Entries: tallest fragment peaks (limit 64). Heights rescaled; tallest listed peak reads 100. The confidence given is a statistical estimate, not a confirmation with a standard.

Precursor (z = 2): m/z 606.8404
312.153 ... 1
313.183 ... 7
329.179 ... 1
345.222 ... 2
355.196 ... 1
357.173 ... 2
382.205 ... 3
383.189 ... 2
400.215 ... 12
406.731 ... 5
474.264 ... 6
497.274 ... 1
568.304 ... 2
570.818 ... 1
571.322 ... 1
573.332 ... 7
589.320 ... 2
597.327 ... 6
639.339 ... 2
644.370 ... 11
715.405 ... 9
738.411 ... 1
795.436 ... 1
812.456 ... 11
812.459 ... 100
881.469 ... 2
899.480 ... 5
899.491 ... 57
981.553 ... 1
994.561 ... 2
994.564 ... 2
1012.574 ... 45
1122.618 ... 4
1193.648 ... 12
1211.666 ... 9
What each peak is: none made
Hits: none found
Neutral mass: 1211.666 Da

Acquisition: Source species: Homo sapiens. For digestion, trypsin was used. The instrument was timsTOF Pro, and the fragmentation method was CID.